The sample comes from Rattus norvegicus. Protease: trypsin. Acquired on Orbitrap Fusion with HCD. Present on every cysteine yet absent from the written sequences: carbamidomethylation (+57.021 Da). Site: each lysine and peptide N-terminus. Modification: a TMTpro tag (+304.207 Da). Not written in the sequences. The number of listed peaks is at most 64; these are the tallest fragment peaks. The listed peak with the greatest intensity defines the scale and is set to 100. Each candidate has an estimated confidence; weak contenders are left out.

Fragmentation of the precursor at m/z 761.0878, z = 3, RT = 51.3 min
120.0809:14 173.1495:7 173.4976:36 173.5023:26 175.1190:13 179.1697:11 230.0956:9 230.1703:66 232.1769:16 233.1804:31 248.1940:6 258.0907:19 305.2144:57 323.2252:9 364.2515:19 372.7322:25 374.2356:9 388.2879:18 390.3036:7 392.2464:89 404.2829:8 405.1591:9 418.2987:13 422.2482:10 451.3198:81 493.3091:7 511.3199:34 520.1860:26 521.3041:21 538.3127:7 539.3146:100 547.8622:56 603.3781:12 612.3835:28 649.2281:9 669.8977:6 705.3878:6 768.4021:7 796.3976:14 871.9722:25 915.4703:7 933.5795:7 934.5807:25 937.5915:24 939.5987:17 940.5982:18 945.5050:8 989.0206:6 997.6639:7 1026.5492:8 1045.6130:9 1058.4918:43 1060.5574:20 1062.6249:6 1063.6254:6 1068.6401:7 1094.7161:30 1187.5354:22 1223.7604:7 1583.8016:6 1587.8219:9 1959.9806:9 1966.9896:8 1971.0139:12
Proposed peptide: SFPCFDEPNKK (near certain, 99%)
Modified residues: only the fixed ones | Molecular formula: C85[13C]21H164N18[15N]6O28S | Error: +0.9 ppm | Intensity explained: 58% | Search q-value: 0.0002 | Observed mass: 2280.242 Da
Matched peaks: [(120.0809, "imm. F"), (230.0956, "PC-CO internal"), (258.0907, "PC internal"), (305.2144, "intact tag"), (364.2515, "a1"), (392.2464, "b1"), (405.1591, "FPC internal"), (451.3198, "y1"), (511.3199, "a2"), (520.1860, "PCFD internal"), (521.3041, "b2-H2O"), (539.3146, "b2"), (547.8622, "y4^2"), (603.3781, "y5-H2O^2"), (612.3835, "y5^2"), (649.2281, "PCFDE internal"), (669.8977, "y6^2"), (768.4021, "a4"), (796.3976, "b4"), (871.9722, "y9^2"), (945.5050, "y10^2"), (997.6639, "y3"), (1058.4918, "b6"), (1094.7161, "y4"), (1187.5354, "b7"), (1223.7604, "y5")]